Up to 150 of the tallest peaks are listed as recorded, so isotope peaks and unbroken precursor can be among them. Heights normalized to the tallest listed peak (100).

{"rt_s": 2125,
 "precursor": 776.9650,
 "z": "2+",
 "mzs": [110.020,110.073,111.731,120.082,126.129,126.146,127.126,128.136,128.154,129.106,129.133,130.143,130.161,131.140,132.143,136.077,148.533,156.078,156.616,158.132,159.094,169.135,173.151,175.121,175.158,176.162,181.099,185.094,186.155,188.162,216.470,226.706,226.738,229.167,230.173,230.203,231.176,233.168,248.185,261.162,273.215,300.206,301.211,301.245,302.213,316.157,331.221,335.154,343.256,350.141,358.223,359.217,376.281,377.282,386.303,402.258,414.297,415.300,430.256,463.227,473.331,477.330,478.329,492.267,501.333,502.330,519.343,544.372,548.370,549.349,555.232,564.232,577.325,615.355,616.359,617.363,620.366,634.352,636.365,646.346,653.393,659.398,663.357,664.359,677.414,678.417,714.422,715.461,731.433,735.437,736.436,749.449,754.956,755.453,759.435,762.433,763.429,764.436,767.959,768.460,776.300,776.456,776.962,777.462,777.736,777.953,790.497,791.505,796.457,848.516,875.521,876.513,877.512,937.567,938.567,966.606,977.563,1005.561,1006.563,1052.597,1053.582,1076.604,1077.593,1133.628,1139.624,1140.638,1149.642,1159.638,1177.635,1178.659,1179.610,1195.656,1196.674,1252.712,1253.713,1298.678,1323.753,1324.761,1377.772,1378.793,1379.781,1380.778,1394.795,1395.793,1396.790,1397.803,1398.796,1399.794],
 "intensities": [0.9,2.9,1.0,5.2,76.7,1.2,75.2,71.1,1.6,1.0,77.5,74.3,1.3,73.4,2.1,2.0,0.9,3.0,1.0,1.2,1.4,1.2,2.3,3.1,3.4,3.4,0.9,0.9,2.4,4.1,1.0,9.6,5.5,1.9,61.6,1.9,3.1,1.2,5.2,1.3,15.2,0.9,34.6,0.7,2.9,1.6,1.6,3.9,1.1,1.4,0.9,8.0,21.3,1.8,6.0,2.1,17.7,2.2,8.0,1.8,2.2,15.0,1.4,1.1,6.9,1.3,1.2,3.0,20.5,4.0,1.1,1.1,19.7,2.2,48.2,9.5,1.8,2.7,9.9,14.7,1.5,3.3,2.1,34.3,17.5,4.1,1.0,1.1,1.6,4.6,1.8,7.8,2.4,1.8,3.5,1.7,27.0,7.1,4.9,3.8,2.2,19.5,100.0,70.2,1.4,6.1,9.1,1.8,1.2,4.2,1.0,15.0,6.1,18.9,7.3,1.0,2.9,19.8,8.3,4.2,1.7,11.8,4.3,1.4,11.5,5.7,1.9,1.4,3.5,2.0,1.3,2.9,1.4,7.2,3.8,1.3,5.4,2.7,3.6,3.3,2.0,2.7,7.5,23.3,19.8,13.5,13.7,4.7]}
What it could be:
#1 (+229.16)-ALSDFIEATK(+229.16) (confidence 0.99)
PTMs: a TMT 6/10/11-plex tag on the N-terminus and a TMT 6/10/11-plex tag on K10
Mass error: +15.5 ppm
Share of listed intensity explained: 76%
Measured neutral mass: 1551.915 Da
Order taken from the database: none
Assignments:
376.281,y1
477.330,y2
548.370,y3
677.414,y4
790.497,y5
937.567,y6
1052.597,y7
1139.624,y8
1252.712,y9
301.211,b1
414.297,b2
501.333,b3
616.359,b4
763.429,b5
876.513,b6
1005.561,b7
1076.604,b8
1177.635,b9
659.398,y4-H2O
1159.638,b9-H2O
273.215,a1
386.303,a2
473.331,a3
735.437,a5
848.516,a6
977.563,a7
1149.642,a9
767.959,p-H2O^2
776.962,p^2
233.168,int. FI-CO
261.162,int. FI
316.157,int. LSD
350.141,int. SDF
463.227,int. LSDF
120.082,F immonium
230.173,tag ion
126.129,reporter
127.126,reporter
128.136,reporter
129.133,reporter
130.143,reporter
131.140,reporter
132.143,reporter+i
231.176,tag ion+i
302.213,b1+i
377.282,y1+i
415.300,b2+i
478.329,y2+i
502.330,b3+i
617.363,b4+i
678.417,y4+i
736.436,a5+i
764.436,b5+i
768.460,p-H2O^2+i
777.462,p^2+i
777.953,p^2+2i
791.505,y5+i
877.512,b6+i
938.567,y6+i
1006.563,b7+i
1077.593,b8+i
1140.638,y8+i
1178.659,b9+i
1253.713,y9+i

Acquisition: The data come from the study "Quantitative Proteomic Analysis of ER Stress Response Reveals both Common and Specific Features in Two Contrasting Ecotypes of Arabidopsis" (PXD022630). Sampled organism(s): Arabidopsis thaliana. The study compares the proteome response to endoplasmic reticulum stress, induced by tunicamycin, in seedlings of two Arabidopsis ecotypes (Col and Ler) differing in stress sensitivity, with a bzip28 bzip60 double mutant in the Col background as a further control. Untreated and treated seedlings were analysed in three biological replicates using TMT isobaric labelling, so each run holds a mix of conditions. The proteins were cleaved with trypsin. Spectra were acquired by HCD fragmentation; the instrument was Q Exactive.